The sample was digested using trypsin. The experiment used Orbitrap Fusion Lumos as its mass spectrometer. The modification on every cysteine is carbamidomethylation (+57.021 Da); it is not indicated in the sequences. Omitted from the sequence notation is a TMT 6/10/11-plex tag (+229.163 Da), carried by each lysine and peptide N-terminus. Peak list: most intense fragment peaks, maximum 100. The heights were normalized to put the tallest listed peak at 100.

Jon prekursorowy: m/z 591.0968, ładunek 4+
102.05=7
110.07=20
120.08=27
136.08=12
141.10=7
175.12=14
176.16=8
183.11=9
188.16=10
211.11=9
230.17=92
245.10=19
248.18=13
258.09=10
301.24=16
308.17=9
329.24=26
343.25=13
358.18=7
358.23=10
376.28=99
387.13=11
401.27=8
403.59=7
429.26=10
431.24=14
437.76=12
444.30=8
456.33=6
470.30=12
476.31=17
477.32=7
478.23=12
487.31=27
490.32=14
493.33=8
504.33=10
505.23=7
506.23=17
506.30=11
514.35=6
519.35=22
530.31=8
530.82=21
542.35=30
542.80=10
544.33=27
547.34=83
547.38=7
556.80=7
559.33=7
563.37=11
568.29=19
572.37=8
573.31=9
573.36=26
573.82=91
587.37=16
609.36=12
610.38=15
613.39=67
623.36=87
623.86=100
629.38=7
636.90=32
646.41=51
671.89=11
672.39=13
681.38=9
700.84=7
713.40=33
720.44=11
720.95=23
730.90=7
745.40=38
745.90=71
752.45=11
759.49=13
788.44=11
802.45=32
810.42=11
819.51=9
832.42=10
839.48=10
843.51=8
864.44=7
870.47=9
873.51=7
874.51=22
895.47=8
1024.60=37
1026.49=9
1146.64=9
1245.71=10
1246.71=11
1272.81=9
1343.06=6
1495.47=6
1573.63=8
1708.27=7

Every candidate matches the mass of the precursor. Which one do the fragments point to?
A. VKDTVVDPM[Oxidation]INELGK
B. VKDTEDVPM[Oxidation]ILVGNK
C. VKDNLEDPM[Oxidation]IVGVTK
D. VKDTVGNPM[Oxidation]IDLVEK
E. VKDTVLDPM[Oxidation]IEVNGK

B, i.e. VKDTEDVPM[Oxidation]ILVGNK. The b and y ions that match come to 5 for A, 13 for B, 4 for C, 3 for D and 5 for E.

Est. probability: 99%
Labelled peaks: 102.05: imm(E), 230.17: intact tag, 301.24: a1, 329.24: b1, 358.18: internal PM[Oxidation]I, 376.28: y1, 401.27: b3++, 490.32: y2, 530.31: y3-NH3, 547.34: y3, 573.82: b6++, 623.36: b7++, 623.86: b7++ 13C, 629.38: y4-NH3, 646.41: y4, 671.89: b8++, 672.39: b8++ 13C, 745.40: b9++, 759.49: y5, 1146.64: b6, 1245.71: b7, 1246.71: b7 13C